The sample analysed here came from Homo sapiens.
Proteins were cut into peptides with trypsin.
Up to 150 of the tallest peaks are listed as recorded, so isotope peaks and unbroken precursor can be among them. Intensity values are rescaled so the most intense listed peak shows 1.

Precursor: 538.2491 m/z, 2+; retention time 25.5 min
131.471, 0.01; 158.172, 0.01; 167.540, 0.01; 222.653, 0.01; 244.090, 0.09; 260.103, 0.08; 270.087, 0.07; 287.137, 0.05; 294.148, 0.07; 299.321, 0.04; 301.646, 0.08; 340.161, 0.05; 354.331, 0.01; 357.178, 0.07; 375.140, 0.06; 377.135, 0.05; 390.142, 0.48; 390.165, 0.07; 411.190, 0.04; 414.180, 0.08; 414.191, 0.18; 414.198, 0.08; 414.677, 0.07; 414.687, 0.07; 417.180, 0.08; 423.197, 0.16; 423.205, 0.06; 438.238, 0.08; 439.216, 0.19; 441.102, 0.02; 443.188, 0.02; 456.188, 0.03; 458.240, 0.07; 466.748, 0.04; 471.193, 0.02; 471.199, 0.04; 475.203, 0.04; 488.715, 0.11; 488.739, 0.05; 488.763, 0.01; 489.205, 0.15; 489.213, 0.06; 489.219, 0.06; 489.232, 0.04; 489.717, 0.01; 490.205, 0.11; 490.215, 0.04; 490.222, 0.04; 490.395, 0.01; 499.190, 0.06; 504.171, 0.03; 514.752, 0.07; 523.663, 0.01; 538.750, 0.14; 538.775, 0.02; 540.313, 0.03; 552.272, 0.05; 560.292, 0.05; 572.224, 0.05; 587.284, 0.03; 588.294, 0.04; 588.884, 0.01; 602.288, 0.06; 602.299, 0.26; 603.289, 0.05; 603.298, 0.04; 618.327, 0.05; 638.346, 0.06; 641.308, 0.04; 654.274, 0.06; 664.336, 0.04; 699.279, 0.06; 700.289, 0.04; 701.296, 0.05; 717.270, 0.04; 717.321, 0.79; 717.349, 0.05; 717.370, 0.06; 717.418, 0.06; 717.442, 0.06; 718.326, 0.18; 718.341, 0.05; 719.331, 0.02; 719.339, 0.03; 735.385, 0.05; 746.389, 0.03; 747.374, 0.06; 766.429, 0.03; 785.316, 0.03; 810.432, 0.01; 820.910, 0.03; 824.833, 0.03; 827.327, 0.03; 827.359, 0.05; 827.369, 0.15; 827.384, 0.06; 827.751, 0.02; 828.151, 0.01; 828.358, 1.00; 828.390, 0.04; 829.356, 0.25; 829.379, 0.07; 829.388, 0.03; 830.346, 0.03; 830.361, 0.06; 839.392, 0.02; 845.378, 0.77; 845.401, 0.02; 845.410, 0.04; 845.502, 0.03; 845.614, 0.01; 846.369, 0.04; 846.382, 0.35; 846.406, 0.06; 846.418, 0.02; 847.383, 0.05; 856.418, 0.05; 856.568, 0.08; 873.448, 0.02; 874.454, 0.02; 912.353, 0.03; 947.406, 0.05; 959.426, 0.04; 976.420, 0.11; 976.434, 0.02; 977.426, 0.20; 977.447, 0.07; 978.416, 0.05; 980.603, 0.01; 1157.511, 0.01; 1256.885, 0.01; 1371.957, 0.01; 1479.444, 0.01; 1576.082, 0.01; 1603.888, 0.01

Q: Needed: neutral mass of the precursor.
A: 1074.484 Da = 2 × (m/z − 1.00728).

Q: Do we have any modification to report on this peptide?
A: Yes, as follows: phosphorylation on Y7.

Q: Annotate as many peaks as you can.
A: 301.646 (y4^2+), 357.178 (internal QDI), 390.142 (y2), 414.191 (y6-H2O^2+), 414.677 (y6-NH3^2+), 423.197 (y6^2+), 456.188 (b4-H2O), 471.199 (y3-H2O), 488.715 (y7^2+), 489.205 (y3), 587.284 (b5), 602.299 (y4), 603.298 (y4 iso1), 717.321 (y5), 827.369 (y6-H2O), 828.358 (y6-NH3), 829.356 (y6-NH3 iso1), 845.378 (y6), 912.353 (b7-NH3), 976.420 (y7)

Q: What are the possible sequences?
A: VMQDIVY[Phospho]K (confidence 0.99)

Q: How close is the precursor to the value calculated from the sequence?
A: +1.5 ppm, based on a calculated m/z of 538.2483.

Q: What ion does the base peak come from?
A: Peak at m/z 828.358, assigned y6-NH3: the last 6 residues (QDIVYK), charge 1+ after loss of ammonia.

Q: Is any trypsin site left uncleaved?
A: Count: 0.